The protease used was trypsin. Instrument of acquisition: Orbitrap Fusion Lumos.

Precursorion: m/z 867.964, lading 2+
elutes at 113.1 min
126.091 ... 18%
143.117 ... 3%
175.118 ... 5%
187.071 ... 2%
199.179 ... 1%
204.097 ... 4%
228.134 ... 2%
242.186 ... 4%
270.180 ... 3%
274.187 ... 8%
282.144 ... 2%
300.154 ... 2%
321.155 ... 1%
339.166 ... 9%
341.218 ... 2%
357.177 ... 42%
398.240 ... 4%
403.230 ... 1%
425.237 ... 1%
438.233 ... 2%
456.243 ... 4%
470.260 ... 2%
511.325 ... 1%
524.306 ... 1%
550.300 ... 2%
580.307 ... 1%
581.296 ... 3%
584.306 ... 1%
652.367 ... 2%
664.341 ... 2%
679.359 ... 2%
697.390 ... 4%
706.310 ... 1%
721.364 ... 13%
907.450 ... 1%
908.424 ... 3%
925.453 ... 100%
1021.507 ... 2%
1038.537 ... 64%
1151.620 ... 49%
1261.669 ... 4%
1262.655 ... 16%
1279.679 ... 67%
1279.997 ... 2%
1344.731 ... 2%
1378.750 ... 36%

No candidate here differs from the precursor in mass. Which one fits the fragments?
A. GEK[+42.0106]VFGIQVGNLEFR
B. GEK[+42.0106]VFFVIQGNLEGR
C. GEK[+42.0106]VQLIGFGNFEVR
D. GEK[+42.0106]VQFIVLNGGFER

Option C. Matched b and y fragment ions: 6 for A, 8 for B, 16 for C and 8 for D.

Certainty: 0.90
Labelled peaks: 925.453: y8, 1279.679: y11, 1038.537: y9, 1151.620: y10, 357.177: b3, 1378.750: y12, 126.091: immonium K(ac)-NH3, 1262.655: y11-NH3, 721.364: y6, 339.166: b3-H2O, 274.187: y2, 175.118: y1, 697.390: b6, 456.243: b4, 242.186: int(K[+42.0106]V-CO), 1261.669: y11-H2O, 398.240: int(K[+42.0106]VQ), 908.424: y8-NH3, 270.180: int(K[+42.0106]V), 143.117: immonium K(ac), 664.341: y5, 300.154: int(EK[+42.0106]), 438.233: b4-H2O, 187.071: b2, 550.300: y4, 228.134: int(VQ), 341.218: int(VQL), 1021.507: y9-NH3, 282.144: int(EK[+42.0106]-H2O), 584.306: b5, 511.325: int(K[+42.0106]VQL), 907.450: y8-H2O, 403.230: y3